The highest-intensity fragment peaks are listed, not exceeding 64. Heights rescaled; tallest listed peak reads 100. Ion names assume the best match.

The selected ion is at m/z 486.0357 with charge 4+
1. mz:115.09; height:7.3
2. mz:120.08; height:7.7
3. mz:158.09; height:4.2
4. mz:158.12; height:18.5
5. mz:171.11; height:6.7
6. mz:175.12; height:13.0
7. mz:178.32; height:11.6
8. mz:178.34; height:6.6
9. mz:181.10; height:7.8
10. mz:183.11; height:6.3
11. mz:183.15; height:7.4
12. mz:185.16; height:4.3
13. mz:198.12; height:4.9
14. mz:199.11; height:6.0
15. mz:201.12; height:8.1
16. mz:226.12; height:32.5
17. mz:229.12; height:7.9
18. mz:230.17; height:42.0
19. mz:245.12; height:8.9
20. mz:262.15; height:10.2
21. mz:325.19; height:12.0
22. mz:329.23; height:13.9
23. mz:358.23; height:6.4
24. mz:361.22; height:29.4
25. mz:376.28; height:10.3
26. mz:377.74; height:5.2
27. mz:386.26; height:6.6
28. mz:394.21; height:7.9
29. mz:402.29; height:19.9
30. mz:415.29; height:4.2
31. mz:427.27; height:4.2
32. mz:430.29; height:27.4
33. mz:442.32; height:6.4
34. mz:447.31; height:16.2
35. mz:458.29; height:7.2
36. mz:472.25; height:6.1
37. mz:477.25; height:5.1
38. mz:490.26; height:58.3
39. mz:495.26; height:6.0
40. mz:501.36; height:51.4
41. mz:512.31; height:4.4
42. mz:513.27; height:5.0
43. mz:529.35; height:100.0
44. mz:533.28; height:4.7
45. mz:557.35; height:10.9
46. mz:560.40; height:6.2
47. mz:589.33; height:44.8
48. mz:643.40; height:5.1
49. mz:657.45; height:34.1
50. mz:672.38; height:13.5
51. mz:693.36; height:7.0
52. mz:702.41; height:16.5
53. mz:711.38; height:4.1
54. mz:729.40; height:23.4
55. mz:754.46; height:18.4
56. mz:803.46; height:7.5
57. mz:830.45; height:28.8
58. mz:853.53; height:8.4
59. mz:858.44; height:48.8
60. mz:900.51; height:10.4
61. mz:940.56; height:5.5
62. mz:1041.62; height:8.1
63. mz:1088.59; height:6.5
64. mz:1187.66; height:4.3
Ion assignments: 175.12 = y1 +R; 262.15 = y2 +S; 361.22 = y3 +V; 490.26 = y4 +E; 589.33 = y5 +V; 702.41 = y6 +L; 803.46 = y7 +T; 900.51 = y8 +P; 1088.59 = y10 +ST; 1187.66 = y11 +V; 430.29 = b1 +[+229.1629]-K[+72.0211]; 529.35 = b2 +V; 754.46 = b4 +PQ; 377.74 = b4^2; 853.53 = b5 +V; 427.27 = b5^2; 940.56 = b6 +S; 1041.62 = b7 +T; 158.09 = y1-17; 245.12 = y2-17; 472.25 = y4-18; 512.31 = b7-18^2; 402.29 = a1; 501.36 = a2; 171.11 = TP-28 internal; 181.10 = TP-18 internal; 198.12 = PQ-28 internal; 199.11 = TP internal; 201.12 = VE-28 internal; 226.12 = PQ internal; 229.12 = VE internal; 325.19 = VPQ internal; 513.27 = PQVST internal; 230.17 = tag ion
First choice: [+229.1629]-K[+72.0211]VPQVSTPTLVEVSR 75%
Observed mass: 1940.114 Da

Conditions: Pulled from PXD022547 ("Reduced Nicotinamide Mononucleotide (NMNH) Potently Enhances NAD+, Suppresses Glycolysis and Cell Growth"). The sample was obtained from Homo sapiens. The sample: material: cultured cells. Enzyme used for proteolysis: trypsin. MS2 spectra: HCD, acquired on Orbitrap Fusion Lumos.